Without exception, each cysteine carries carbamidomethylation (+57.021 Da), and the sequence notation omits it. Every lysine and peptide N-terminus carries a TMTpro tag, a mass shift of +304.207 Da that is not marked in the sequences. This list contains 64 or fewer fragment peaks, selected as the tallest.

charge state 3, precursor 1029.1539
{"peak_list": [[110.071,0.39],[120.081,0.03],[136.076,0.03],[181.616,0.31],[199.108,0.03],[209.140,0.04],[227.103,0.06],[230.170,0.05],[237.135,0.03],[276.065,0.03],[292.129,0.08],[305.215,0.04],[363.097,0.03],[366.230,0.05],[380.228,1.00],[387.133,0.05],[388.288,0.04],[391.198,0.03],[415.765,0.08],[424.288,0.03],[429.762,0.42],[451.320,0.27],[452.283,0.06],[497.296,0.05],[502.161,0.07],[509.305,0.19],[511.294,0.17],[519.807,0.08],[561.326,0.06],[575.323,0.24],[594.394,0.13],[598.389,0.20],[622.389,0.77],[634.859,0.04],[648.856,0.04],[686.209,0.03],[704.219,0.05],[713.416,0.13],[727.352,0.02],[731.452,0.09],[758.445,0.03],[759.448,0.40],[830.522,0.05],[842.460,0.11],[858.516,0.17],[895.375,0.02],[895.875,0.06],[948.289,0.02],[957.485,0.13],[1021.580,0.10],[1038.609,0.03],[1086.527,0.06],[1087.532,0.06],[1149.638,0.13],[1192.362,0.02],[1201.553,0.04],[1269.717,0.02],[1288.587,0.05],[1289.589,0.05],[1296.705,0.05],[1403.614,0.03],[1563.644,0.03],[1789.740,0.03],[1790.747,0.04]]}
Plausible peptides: {"FGIHVYQFPECDSDEDEDFK": "99%"}
Mods: only the fixed ones | Error: +2.9 ppm | Matched intensity: 86% | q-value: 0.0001 | Observed mass: 3084.440 Da | Residues whose order the peaks leave open: P9-E10
Ion assignments: 110.071: Imm-H | 120.081: Imm-F | 136.076: Imm-Y | 199.108: int. PE-CO | 209.140: int. HV-CO | 227.103: int. PE | 237.135: int. HV | 276.065: int. CD | 292.129: int. YQ | 305.215: tag ion | 363.097: int. CDS | 380.228: b4++ | 387.133: int. PEC | 391.198: int. VYQ | 424.288: a1+ | 429.762: b5++ | 451.320: y1+ | 452.283: b1+ | 502.161: int. PECD | 509.305: b2+ | 511.294: b6++ | 575.323: b7++ | 594.394: a3+ | 598.389: y2+ | 622.389: b3+ | 648.856: b8++ | 704.219: int. PECDSD | 713.416: y3+ | 731.452: a4+ | 759.448: b4+ | 830.522: a5+ | 842.460: y4+ | 858.516: b5+ | 895.375: y12++ | 957.485: y5+ | 1021.580: b6+ | 1086.527: y6+ | 1087.532: y6+ iso1 | 1149.638: b7+ | 1201.553: y7+ | 1288.587: y8+ | 1289.589: y8+ iso1 | 1296.705: b8+ | 1403.614: y9+ | 1563.644: y10+ | 1789.740: y12+ | 1790.747: y12+ iso1

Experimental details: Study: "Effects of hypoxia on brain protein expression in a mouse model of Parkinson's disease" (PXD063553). The sample was obtained from Mus musculus. Digested with trypsin. The spectra were recorded with HCD fragmentation.